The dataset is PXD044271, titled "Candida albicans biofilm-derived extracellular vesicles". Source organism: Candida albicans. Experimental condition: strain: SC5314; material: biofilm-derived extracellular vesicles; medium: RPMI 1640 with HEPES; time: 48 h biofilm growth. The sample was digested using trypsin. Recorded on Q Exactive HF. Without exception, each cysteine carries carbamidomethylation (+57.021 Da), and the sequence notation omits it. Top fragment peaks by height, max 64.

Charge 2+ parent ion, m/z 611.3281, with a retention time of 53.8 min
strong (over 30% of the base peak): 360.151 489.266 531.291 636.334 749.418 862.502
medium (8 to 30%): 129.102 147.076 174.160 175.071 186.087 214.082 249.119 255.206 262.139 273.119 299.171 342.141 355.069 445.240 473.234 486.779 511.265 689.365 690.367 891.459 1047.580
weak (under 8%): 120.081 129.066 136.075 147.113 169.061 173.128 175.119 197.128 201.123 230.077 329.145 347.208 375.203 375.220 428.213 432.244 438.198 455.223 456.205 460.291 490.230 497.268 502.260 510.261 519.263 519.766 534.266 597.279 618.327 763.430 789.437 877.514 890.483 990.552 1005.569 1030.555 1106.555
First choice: SSGQIIFGGIDK
Confidence in the match: 0.99
Formula: C54H88N14O18
Calculated monoisotopic mass: 1220.6401 Da
Explained intensity: 67%
Bonds covered: 10 of 11
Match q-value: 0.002
Stretches of unproven order: none
Assignments: {"imm(F)": 120.081, "y1-H2O": 129.102, "a2": 147.076, "y1": 147.113, "b2": 175.071, "int. GQ": 186.087, "b3-H2O": 214.082, "y2": 262.139, "int. SGQ": 273.119, "int. GQI": 299.171, "b4-H2O": 342.141, "b4": 360.151, "int. IFGG": 375.203, "y3": 375.220, "y4": 432.244, "a5": 445.240, "b5-H2O": 455.223, "b5-NH3": 456.205, "b5": 473.234, "y9-H2O++": 486.779, "y5": 489.266, "y6-H2O": 618.327, "y6": 636.334, "y7": 749.418, "y8": 862.502, "y9": 990.552, "y10-NH3": 1030.555, "y10": 1047.580}